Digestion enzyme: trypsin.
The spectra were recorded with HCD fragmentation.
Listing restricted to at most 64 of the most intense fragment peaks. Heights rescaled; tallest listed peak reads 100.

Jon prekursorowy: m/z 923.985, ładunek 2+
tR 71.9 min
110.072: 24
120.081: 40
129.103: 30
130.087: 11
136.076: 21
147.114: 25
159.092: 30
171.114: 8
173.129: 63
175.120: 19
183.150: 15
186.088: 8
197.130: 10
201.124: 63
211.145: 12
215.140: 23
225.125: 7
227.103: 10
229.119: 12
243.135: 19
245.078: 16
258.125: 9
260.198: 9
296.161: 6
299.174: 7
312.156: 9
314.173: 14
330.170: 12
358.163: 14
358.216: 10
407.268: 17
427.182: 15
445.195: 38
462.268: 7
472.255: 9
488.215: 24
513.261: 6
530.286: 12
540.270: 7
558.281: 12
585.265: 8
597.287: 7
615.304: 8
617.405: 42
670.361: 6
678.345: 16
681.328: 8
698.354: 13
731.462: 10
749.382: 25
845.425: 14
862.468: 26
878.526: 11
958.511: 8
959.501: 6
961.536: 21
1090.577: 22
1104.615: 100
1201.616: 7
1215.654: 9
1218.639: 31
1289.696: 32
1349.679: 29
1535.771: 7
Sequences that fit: {"SLEDLGQPEFNPIFLK": "almost certain, 99%"}
Modifications: none
Theoretical neutral mass: 1845.9513 Da
Precursor neutral mass: 1845.955 Da
Stretches of unproven order: S1-L2, P8-E9, F10-N11, P12-I13
Peak annotations: y1 at 147.114 | y2 at 260.198 | y3 at 407.268 | y5 at 617.405 | y7 at 878.526 | y9 at 1104.615 | y11 at 1289.696 | b2 at 201.124 | b3 at 330.170 | b4 at 445.195 | b5 at 558.281 | b6 at 615.304 | y1-H2O at 129.103 | y1-NH3 at 130.087 | y10-NH3 at 1215.654 | b3-H2O at 312.156 | b4-H2O at 427.182 | b5-H2O at 540.270 | b6-H2O at 597.287 | a2 at 173.129 | a5 at 530.286 | LG internal at 171.114 | PI-CO internal at 183.150 | GQ internal at 186.088 | PI internal at 211.145 | LE-CO internal at 215.140 | LE-H2O internal at 225.125 | PE internal at 227.103 | DL internal at 229.119 | LE internal at 243.135 | ED internal at 245.078 | LGQ internal at 299.174 | LED internal at 358.163 | PIF internal at 358.216 | FNPI internal at 472.255 | PEFN internal at 488.215 | PEFNPI internal at 698.354 | Imm-F at 120.081